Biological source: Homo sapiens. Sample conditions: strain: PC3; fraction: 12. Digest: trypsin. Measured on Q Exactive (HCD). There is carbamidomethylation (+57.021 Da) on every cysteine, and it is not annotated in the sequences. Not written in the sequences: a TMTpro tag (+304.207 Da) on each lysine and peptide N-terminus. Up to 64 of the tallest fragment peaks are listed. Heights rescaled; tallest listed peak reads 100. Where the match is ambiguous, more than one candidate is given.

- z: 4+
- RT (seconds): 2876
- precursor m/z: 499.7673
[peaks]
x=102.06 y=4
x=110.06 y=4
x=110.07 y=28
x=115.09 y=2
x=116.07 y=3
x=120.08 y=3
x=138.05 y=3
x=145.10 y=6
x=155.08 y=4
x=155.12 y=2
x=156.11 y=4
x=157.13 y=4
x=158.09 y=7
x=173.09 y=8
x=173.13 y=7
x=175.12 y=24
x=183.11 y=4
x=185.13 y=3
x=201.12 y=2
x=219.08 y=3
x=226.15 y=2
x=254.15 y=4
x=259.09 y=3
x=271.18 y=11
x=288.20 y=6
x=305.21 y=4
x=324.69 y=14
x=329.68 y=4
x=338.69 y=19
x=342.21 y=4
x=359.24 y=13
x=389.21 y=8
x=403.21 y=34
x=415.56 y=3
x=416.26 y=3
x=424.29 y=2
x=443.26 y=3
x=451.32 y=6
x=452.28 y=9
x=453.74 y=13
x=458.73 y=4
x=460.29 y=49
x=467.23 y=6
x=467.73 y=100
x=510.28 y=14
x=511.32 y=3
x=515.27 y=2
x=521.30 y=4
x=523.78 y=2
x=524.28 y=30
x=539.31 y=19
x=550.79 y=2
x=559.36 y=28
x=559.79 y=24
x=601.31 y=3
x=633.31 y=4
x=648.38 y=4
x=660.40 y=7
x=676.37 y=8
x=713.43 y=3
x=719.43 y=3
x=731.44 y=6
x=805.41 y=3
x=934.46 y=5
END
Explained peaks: {"imm(E)": 102.06, "imm(H)": 110.07, "imm(F)": 120.08, "AT-CO internal": 145.10, "AT-H2O internal": 155.08, "IA-CO internal": 157.13, "y(1)-NH3": 158.09, "AT internal": 173.09, "TV-CO internal": 173.13, "y(1)": 175.12, "TV-H2O internal": 183.11, "IA internal": 185.13, "TV internal": 201.12, "AM(ox) internal": 219.08, "EE internal": 259.09, "y(2)-NH3": 271.18, "y(2)": 288.20, "intact tag": 305.21, "b(3)-H2O++": 329.68, "b(3)++": 338.69, "y(3)-NH3": 342.21, "y(3)": 359.24, "b(4)++": 403.21, "a(1)": 424.29, "y(4)-NH3": 443.26, "b(1)": 452.28, "b(5)-H2O++": 458.73, "y(4)": 460.29, "b(5)++": 467.73, "a(2)": 511.32, "b(6)-H2O++": 515.27, "b(2)-H2O": 521.30, "b(6)++": 524.28, "b(2)": 539.31, "b(7)-H2O++": 550.79, "y(5)": 559.36, "b(7)++": 559.79, "b(8)++": 633.31, "a(3)": 648.38, "y(6)": 660.40, "b(3)": 676.37, "y(7)-H2O": 713.43, "y(7)": 731.44, "b(4)": 805.41, "b(5)": 934.46}
Peptide: FSHEEIAM(ox)ATVTALR, near certain
Chemical formula: C81[13C]7H143N21[15N]2O27S
Monoisotopic mass: 1995.0420 Da
Intensity explained: 84%
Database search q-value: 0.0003
Protein: Fructose-bisphosphate aldolase A (ALDOA, P04075)
Position in protein: 244-258
Measured neutral mass: 1995.040 Da